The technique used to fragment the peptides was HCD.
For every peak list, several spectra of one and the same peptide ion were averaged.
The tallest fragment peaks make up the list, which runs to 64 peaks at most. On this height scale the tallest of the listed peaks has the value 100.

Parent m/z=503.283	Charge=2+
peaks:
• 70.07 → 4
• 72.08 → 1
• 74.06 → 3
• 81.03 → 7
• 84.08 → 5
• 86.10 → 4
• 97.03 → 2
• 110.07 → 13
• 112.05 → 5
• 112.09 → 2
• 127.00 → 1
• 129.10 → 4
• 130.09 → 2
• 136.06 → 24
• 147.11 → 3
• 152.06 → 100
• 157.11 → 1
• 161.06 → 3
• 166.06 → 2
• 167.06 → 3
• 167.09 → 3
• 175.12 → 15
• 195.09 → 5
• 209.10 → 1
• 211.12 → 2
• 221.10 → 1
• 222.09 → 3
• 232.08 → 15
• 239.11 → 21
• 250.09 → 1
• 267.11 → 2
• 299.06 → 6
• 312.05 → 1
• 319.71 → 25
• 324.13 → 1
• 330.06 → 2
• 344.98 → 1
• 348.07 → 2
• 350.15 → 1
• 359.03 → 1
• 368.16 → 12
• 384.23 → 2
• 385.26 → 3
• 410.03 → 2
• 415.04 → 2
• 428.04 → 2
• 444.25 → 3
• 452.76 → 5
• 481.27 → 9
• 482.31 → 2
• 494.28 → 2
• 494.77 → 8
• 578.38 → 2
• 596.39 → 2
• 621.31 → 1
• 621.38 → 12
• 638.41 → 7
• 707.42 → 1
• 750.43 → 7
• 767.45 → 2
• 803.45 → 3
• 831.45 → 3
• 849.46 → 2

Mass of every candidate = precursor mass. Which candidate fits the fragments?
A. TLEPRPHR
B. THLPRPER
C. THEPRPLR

C (THEPRPLR).

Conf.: confident
Annotated peaks:
ion	m/z
immonium P	70.07
a1	74.06
immonium L/I	86.10
immonium H	110.07
immonium R-17	112.09
y1-18	157.11
y1	175.12
a2	211.12
b2-18	221.10
b2	239.11
y5(2+)	319.71
b3-18	350.15
b3	368.16
y6(2+)	384.23
y3	385.26
y7-17(2+)	444.25
y7(2+)	452.76
p-18(2+)	494.28
p-17(2+)	494.77
b5	621.31
y5-17	621.38
y5	638.41
y6-17	750.43
y6	767.45
a7	803.45
b7	831.45